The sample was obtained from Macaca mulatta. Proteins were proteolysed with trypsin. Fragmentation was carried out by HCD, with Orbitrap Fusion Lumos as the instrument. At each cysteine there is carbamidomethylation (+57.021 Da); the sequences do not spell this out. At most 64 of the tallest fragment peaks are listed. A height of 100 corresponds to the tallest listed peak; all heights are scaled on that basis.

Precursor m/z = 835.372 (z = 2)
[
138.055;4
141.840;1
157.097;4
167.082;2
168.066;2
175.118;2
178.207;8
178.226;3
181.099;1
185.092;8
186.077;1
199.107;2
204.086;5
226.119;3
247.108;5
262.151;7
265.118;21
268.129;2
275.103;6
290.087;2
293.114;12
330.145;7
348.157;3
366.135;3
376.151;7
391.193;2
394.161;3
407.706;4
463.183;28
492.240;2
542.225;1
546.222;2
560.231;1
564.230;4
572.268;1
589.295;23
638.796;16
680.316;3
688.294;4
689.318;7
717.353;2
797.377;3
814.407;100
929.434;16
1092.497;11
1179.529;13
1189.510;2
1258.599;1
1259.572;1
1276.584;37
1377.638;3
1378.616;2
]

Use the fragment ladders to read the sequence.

A neutral mass of 1668.729 Da follows from the precursor at m/z 835.372 with charge 2+.

Beginning at water plus a proton (19.018), read the y ions from the C-terminus:
y1 175.118: +156.100 = R
y2 262.151: +87.033 = S
y3 391.193: +129.042 = E
y4 492.240: +101.047 = T
y5 589.295: +97.055 = P
y6 717.353: +128.058 = Q
y7 814.407: +97.054 = P
y8 929.434: +115.027 = D
y9 1092.497: +163.063 = Y
y10 1179.529: +87.032 = S
y11 1276.584: +97.055 = P
y12 1377.638: +101.054 = T
End of the y ladder to MH+: 292.10 = a gap (could be E + Y, in either order)

b ladder as read from the N-terminus, with a proton (1.007) as the base:
b2 293.114: +292.107 = a gap (could be E + Y, in either order)
b3 394.161: +101.047 = T

These steps get as far as [292.107 Da]TPSYDPQPTESR, leaving the gaps open.

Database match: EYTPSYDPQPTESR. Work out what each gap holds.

292.107 Da is EY, whose residues add up to 292.106.
Whole peptide: calculated 1668.727 Da, measured 1668.729.

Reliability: firm, 99%
Assigned peaks:
  175.118 y1 +R
  262.151 y2 +S
  391.193 y3 +E
  492.240 y4 +T
  589.295 y5 +P
  717.353 y6 +Q
  814.407 y7 +P
  407.706 y7(2+)
  929.434 y8 +D
  1092.497 y9 +Y
  1179.529 y10 +S
  1276.584 y11 +P
  638.796 y11(2+)
  1377.638 y12 +T
  689.318 y12(2+)
  293.114 b2 +EY
  394.161 b3 +T
  572.268 y5-NH3
  797.377 y7-NH3
  680.316 y12-H2O(2+)
  275.103 b2-H2O
  376.151 b3-H2O
  560.231 b5-H2O
  265.118 a2
  157.097 int(PS-CO)
  167.082 int(PS-H2O)
  181.099 int(TP-H2O)
  185.092 int(PS)
  199.107 int(TP)
  226.119 int(PQ)
  330.145 int(PSY-H2O)
  348.157 int(PSY)
  463.183 int(PSYD)
  688.294 int(PSYDPQ)